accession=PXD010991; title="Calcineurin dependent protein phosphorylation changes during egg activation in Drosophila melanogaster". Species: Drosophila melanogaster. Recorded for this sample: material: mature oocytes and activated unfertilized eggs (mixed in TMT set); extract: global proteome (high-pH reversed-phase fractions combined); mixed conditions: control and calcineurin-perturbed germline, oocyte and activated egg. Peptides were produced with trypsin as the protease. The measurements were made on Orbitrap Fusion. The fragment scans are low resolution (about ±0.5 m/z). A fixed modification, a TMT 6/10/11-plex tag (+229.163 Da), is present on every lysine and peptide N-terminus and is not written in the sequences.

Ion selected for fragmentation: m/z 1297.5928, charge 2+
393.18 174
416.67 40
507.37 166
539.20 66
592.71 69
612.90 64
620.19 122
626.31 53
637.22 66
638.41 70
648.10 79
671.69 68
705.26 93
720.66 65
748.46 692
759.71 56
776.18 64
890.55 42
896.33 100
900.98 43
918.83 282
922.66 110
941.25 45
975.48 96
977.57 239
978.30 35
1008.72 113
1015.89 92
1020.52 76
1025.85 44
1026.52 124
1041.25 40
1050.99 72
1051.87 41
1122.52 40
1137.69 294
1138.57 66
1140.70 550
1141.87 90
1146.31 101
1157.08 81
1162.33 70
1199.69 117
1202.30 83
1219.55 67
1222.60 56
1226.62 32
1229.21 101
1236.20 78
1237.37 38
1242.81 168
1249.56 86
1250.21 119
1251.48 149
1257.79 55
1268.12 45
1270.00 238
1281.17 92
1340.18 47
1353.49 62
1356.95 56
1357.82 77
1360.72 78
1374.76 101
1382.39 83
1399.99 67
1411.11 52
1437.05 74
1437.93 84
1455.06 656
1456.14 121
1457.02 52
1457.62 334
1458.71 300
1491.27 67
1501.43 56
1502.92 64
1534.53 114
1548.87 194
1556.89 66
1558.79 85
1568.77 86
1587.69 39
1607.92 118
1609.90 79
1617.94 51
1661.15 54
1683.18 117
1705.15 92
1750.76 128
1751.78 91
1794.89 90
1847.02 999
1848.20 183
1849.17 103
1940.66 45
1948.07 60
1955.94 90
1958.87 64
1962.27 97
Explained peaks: 393.18 is b1, 507.37 is b2, 748.46 is b4, 890.55 is y7, 977.57 is y8, 1008.72 is b6, 1122.52 is y9-H2O, 1137.69 is b7, 1138.57 is b7 isotope, 1140.70 is y9, 1141.87 is y9 isotope, 1455.06 is b10, 1456.14 is b10 isotope, 1457.62 is y12, 1458.71 is y12 isotope, 1568.77 is y13-H2O, 1617.94 is b11, 1847.02 is y15, 1848.20 is y15 isotope, 1948.07 is b14
Best candidate: YNLQPYETTDYSNEEQSQR - almost certain, 99%
Modified residues: only the fixed ones
Chemical formula: C108[13C]4H165N28[15N]O42
Cleavages seen: 9 of 18
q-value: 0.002
Precursor neutral mass: 2593.171 Da